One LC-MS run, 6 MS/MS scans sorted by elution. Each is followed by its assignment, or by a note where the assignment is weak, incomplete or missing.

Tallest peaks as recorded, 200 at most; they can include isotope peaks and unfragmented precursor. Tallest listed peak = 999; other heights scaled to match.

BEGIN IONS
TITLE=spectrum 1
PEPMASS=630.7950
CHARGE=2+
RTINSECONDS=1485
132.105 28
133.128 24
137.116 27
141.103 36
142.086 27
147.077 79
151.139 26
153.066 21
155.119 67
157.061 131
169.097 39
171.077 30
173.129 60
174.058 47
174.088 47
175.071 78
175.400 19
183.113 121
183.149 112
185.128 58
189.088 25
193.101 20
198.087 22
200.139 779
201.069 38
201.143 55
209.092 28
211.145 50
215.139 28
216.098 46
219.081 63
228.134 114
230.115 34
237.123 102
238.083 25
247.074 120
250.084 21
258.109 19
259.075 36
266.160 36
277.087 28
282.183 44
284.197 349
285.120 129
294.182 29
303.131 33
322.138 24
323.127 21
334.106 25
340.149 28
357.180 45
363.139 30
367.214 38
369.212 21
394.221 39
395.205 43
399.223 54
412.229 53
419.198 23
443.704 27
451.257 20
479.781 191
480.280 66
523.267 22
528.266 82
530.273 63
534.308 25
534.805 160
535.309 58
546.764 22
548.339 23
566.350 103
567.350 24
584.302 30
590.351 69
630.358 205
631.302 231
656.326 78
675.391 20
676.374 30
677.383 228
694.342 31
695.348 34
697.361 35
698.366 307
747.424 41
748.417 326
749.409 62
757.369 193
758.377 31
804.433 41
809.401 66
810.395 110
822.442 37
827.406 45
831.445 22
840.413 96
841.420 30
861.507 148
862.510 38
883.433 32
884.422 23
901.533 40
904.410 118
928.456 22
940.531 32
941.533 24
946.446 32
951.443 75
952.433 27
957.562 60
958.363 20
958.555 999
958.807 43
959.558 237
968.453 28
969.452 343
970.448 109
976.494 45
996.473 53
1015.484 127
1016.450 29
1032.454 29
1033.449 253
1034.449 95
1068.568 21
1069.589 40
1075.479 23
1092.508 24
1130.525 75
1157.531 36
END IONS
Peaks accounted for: y(1) = 185.128, y(2) = 284.197, y(3) = 399.223, y(4) = 528.266, y(5) = 656.326, y(6) = 757.369, y(7) = 904.410, y(8) = 1033.449, b(2) = 228.134, b(3) = 357.180, y(7)-CH4SO = 840.413, y(7)-H2O++ = 443.704, y(8)-CH4SO = 969.452, b(3)-NH3 = 340.149, a(2) = 200.139, a(2) isotope = 201.143, y(6) isotope = 758.377, y(7)-CH4SO isotope = 841.420, y(8)-CH4SO isotope = 970.448, y(8) isotope = 1034.449
Putative peptide: NIEM[Oxidation]TQEDVR[Label:13C(6)15N(4)] (confident, 99%)

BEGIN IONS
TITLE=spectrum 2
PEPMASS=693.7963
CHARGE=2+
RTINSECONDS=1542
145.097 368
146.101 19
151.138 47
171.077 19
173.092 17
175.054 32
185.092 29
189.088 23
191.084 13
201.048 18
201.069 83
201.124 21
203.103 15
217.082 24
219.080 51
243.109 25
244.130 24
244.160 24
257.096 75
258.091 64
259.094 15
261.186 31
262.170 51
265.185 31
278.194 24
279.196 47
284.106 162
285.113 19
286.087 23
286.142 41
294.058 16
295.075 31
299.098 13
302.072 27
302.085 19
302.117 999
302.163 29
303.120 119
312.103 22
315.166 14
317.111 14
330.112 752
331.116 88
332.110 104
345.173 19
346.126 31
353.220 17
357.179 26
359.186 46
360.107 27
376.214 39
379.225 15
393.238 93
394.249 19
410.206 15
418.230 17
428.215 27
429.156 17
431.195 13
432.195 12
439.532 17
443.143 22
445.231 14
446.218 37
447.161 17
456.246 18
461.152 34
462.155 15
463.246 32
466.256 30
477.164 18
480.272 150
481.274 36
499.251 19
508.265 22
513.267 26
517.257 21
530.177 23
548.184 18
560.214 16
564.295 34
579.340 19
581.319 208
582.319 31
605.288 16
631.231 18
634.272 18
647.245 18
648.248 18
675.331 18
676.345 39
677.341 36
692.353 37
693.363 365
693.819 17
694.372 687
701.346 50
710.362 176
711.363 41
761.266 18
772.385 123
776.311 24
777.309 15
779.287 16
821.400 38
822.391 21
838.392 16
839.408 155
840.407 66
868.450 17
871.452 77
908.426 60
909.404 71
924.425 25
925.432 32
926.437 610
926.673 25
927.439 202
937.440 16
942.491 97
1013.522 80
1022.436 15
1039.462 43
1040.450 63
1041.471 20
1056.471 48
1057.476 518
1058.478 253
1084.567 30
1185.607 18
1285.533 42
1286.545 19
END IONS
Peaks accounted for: y(1) = 151.138, y(2) = 279.196, y(3) = 393.238, y(4) = 480.272, y(5) = 581.319, y(6) = 710.362, y(7) = 839.408, y(8) = 926.437, y(9) = 1057.476, y(10) = 1285.533, b(2) = 330.112, b(3) = 461.152, b(4) = 548.184, y(2)-H2O = 261.186, y(2)-NH3 = 262.170, y(3)-NH3 = 376.214, y(4)-NH3 = 463.246, y(5)-NH3 = 564.295, y(7)-H2O = 821.400, y(8)-H2O = 908.426, y(8)-NH3 = 909.404, y(9)-H2O = 1039.462, y(9)-NH3 = 1040.450, b(2)-H2O = 312.103, b(3)-H2O = 443.143, b(4)-H2O = 530.177, a(2) = 302.117, internal TS-H2O = 171.077, internal TS = 189.088, internal MS-CO = 191.084, internal MS-H2O = 201.069, internal SE = 217.082, internal MS = 219.080, internal NQ = 243.109, internal EE = 259.094, internal C[+125.0477]M-CO = 332.110, internal SEE = 346.126, internal C[+125.0477]M = 360.107, internal MSEE = 477.164, a(2) isotope = 303.120, b(2) isotope = 331.116, b(3) isotope = 462.155, y(4) isotope = 481.274, y(5) isotope = 582.319, y(6) isotope = 711.363, y(7) isotope = 840.407, y(8) isotope = 927.439, y(9) isotope = 1058.478, y(10) isotope = 1286.545
Putative peptide: TC[+125.0477]MSEETSNQK[+4.0251] (probable, 90%)

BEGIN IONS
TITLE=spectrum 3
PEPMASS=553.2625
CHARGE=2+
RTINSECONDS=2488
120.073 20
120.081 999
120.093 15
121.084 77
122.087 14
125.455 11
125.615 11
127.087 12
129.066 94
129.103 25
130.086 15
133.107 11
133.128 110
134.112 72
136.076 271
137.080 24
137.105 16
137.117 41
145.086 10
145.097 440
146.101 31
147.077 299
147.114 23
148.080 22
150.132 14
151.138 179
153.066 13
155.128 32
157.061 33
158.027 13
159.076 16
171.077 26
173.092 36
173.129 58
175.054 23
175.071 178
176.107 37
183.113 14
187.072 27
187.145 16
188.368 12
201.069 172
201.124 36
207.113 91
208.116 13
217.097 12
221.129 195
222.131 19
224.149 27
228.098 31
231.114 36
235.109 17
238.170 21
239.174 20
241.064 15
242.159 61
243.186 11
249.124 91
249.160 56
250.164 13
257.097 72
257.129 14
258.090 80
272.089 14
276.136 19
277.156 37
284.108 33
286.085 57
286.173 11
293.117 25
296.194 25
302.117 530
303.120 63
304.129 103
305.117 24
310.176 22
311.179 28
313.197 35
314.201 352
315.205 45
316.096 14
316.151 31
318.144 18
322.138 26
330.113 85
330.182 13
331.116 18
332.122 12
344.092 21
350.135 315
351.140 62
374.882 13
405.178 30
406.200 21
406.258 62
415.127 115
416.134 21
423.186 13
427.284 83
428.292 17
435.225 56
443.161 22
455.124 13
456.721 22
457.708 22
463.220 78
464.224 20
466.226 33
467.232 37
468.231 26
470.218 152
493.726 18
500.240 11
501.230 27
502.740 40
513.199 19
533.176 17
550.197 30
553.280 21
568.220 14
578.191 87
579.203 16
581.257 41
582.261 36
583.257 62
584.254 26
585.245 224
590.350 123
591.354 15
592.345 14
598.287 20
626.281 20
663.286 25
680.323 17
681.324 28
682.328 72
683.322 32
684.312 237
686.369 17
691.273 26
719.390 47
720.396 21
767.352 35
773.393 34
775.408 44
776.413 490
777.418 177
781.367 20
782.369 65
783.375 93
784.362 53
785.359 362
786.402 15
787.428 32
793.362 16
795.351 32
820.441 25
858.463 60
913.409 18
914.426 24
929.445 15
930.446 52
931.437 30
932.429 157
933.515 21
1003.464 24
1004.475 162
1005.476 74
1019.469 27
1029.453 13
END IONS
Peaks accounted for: y(1) = 151.138, y(2) = 314.201, y(3) = 427.284, y(4) = 590.350, y(5) = 719.390, y(6) = 776.413, y(7) = 1004.475, y(7)++ = 502.740, b(2) = 330.113, y(1)-H2O = 133.128, y(1)-NH3 = 134.112, a(2) = 302.117, internal GEY-H2O = 332.122, internal GEY = 350.135, internal EYI = 406.200, internal C[+125.0477]GE = 415.127, internal GEYI = 463.220, internal C[+125.0477]GEY = 578.191, imm Y = 136.076, imm Y isotope = 137.080, a(2) isotope = 303.120, y(2) isotope = 315.205, b(2) isotope = 331.116, internal GEY isotope = 351.140, internal C[+125.0477]GE isotope = 416.134, y(3) isotope = 428.292, internal GEYI isotope = 464.224, y(4) isotope = 591.354, y(5) isotope = 720.396, y(6) isotope = 777.418, y(7) isotope = 1005.476
Putative peptide: TC[+125.0477]GEYIYK[+4.0251] (probable, 90%)

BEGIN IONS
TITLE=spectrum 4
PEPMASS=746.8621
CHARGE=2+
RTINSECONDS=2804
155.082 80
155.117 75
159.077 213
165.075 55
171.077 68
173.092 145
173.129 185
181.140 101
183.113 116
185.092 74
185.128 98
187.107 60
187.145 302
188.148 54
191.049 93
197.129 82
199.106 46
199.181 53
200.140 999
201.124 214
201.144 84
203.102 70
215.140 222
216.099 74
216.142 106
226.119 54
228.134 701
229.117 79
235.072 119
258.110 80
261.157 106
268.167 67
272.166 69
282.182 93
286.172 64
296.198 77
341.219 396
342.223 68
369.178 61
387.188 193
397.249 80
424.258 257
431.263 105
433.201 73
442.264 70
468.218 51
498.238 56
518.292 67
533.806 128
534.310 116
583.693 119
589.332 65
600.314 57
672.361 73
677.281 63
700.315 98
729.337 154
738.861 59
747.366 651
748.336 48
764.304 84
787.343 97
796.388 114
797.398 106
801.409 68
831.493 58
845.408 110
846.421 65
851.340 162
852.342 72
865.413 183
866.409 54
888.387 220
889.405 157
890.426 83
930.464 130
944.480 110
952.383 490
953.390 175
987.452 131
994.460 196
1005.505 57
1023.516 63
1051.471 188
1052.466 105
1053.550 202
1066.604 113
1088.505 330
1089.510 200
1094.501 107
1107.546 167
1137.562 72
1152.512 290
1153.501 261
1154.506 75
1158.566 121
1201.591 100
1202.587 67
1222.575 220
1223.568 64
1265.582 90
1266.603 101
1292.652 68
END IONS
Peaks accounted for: y(2) = 286.172, y(3) = 433.201, y(5) = 677.281, y(6) = 764.304, y(7) = 851.340, y(8) = 952.383, y(9) = 1051.471, y(10) = 1152.512, y(11) = 1265.582, b(2) = 228.134, b(3) = 341.219, b(4) = 442.264, y(7)-CH4SO = 787.343, y(8)-CH4SO = 888.387, y(9)-CH4SO = 987.452, y(10)-CH4SO = 1088.505, y(11)-CH4SO = 1201.591, b(4)-H2O = 424.258, a(2) = 200.140, a(2) isotope = 201.144, b(3) isotope = 342.223, y(7) isotope = 852.342, y(8) isotope = 953.390, y(9) isotope = 1052.466, y(10)-CH4SO isotope = 1089.510, y(11)-CH4SO isotope = 1202.587
Putative peptide: NLLTVTSSDEM[Oxidation]MK[Label:13C(6)15N(2)] (likely, 75%) or NLLTVTSSDEMM[Oxidation]K[Label:13C(6)15N(2)] (unlikely, 20%)
The doubt is over which residue is modified.

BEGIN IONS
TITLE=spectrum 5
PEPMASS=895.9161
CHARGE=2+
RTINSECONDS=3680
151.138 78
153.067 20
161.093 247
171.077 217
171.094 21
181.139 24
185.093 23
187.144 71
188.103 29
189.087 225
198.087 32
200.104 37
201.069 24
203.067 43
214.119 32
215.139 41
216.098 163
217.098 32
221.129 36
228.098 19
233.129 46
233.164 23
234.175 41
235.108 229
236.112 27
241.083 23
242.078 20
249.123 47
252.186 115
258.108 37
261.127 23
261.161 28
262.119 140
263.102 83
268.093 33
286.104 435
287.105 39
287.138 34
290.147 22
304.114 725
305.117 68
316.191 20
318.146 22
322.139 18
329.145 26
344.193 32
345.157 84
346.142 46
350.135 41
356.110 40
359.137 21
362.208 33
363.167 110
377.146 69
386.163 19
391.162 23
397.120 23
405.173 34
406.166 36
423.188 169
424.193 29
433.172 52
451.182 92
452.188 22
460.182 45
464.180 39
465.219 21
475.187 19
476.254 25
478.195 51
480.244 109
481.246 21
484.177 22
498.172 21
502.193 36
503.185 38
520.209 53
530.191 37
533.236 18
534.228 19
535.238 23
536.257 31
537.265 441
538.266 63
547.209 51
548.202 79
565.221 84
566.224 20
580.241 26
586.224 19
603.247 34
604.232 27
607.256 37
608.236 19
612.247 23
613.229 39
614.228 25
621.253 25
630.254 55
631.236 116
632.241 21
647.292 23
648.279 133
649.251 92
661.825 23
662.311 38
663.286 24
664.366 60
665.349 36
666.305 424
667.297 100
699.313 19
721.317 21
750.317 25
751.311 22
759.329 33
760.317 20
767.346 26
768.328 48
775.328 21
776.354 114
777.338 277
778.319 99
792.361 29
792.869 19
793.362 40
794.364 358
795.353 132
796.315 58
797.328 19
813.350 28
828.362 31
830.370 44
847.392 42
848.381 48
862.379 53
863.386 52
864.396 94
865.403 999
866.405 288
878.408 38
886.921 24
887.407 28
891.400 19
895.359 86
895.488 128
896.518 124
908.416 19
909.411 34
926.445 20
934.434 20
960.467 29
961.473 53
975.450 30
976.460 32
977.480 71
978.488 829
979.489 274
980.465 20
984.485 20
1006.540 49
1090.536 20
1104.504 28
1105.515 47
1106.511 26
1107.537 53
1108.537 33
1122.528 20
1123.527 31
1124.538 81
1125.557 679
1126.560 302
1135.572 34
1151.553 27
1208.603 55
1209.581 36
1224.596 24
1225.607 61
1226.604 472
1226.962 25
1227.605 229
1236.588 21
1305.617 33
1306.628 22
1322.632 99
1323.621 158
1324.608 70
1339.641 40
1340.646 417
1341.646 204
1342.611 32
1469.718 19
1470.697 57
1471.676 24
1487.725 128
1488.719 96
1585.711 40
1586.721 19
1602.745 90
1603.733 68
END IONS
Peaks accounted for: y(1) = 151.138, y(2) = 252.186, y(3) = 480.244, y(4) = 537.265, y(5) = 666.305, y(6) = 794.364, y(7) = 865.403, y(8) = 978.488, y(9) = 1125.557, y(10) = 1226.604, y(11) = 1340.646, y(12) = 1487.725, y(13) = 1602.745, b(2) = 189.087, b(3) = 304.114, b(4) = 451.182, b(5) = 565.221, b(7) = 813.350, y(2)-H2O = 234.175, y(6)-H2O = 776.354, y(6)-NH3 = 777.338, y(7)-H2O = 847.392, y(7)-NH3 = 848.381, y(9)-H2O = 1107.537, y(10)-H2O = 1208.603, y(10)-NH3 = 1209.581, y(11)-H2O = 1322.632, y(11)-NH3 = 1323.621, y(11)-H2O++ = 661.825, y(11)-NH3++ = 662.311, y(12)-H2O = 1469.718, y(12)-NH3 = 1470.697, y(13)-NH3 = 1585.711, y(13)-NH3++ = 793.362, b(2)-H2O = 171.077, b(3)-H2O = 286.104, b(4)-H2O = 433.172, b(5)-NH3 = 548.202, b(6)-NH3 = 649.251, b(7)-NH3 = 796.315, b(8)-H2O = 908.416, a(2) = 161.093, a(4) = 423.188, prec-NH3++ = 887.407, internal NT-CO = 188.103, internal NT-H2O = 198.087, internal AQ = 200.104, internal SD = 203.067, internal NT = 216.098, internal TF-CO = 221.129, internal FL-CO = 233.164, internal DF-CO = 235.108, internal TF = 249.123, internal QE = 258.108, internal FL = 261.161, internal FN = 262.119, internal DF = 263.102, internal AQE = 329.145, internal FNT-H2O = 345.157, internal SDF = 350.135, internal TFL = 362.208, internal FNT = 363.167, internal DFN = 377.146, internal SDFN = 464.180, internal NTFL = 476.254, internal DFNT = 478.195, internal DF-CO isotope = 236.112, b(3)-H2O isotope = 287.105, b(3) isotope = 305.117, a(4) isotope = 424.193, b(4) isotope = 452.188, y(3) isotope = 481.246, y(4) isotope = 538.266, b(5) isotope = 566.224, y(7) isotope = 866.405, y(8) isotope = 979.489, y(9)-H2O isotope = 1108.537, y(9) isotope = 1126.560, y(10) isotope = 1227.605, y(11) isotope = 1341.646, y(12) isotope = 1488.719, y(13)-NH3 isotope = 1586.721
Putative peptide: TSDFNTFLAQEGC[+125.0477]TK[+4.0251] (probable, 90%)

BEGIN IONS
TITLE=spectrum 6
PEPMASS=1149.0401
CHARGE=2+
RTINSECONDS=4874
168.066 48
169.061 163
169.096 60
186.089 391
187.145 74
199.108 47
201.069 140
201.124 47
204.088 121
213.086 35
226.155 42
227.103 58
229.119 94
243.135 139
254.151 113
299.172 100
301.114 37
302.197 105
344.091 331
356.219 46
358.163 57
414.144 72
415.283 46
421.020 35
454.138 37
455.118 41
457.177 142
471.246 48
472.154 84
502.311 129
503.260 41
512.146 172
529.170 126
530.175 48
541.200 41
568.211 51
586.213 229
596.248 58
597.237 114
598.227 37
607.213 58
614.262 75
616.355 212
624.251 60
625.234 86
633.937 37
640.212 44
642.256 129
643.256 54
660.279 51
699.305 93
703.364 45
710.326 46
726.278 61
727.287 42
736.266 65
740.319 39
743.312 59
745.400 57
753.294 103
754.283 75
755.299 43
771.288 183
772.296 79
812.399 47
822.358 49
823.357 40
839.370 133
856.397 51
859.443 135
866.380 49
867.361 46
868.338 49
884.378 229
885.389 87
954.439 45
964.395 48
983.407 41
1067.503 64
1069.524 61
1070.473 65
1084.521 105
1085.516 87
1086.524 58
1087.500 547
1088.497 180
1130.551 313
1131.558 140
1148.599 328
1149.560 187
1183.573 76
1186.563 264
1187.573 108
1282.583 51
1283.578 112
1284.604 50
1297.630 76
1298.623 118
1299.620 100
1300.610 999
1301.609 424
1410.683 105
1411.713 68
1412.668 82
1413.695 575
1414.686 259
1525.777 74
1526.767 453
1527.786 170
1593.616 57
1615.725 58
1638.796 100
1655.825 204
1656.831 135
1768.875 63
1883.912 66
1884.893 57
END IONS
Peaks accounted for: y(2) = 302.197, y(3) = 415.283, y(4) = 502.311, y(5) = 616.355, y(6) = 745.400, y(7) = 859.443, y(8) = 1087.500, y(9) = 1186.563, y(10) = 1300.610, y(11) = 1413.695, y(12) = 1526.767, y(13) = 1655.825, y(14) = 1768.875, y(15) = 1883.912, b(2) = 186.089, b(3) = 414.144, b(4) = 529.170, b(5) = 642.256, b(6) = 771.288, b(7) = 884.378, y(8)-NH3 = 1070.473, y(10)-H2O = 1282.583, y(10)-NH3 = 1283.578, y(13)-NH3 = 1638.796, b(2)-NH3 = 169.061, b(4)-NH3 = 512.146, b(5)-H2O = 624.251, b(5)-NH3 = 625.234, b(6)-H2O = 753.294, b(6)-NH3 = 754.283, b(7)-H2O = 866.380, b(7)-NH3 = 867.361, a(5) = 614.262, internal SL = 201.124, internal DL = 229.119, internal LE = 243.135, internal C[+125.0477]D = 344.091, internal LEL = 356.219, internal DLE = 358.163, internal C[+125.0477]DL = 457.177, internal DLEL = 471.246, b(4) isotope = 530.175, b(5) isotope = 643.256, b(6) isotope = 772.296, b(7) isotope = 885.389, y(8) isotope = 1088.497, y(9) isotope = 1187.573, y(10) isotope = 1301.609, y(13) isotope = 1656.831
Putative peptide: GQC[+125.0477]DLELINVC[+125.0477]NENSLFK[+8.0142] (probable, 90%)

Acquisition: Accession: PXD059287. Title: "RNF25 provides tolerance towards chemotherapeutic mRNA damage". The analysed material came from Homo sapiens. The study asks how cells tolerate RNA damage caused by the chemotherapeutic nucleoside analogue azacytidine, and identifies RNF25 as a resistance factor and GCN1/GCN2 as mediators of the integrated stress response. Triple-SILAC-labelled HAP1 cells of different genotypes (control AAVS, RNF25, GCN1 or GCN2 knockout) were treated with cytidine or azacytidine for 4 hours. Labels were pooled, and ubiquitylome (diGly) and phosphoproteome enrichments were analysed. Sample details: strain: HAP1; material: cells; dose: 5 µM; time: 4 hours; extract: diGly (ubiquitin remnant) peptide enrichment. Enzyme: trypsin. How were the spectra acquired? On Q Exactive Plus, using HCD.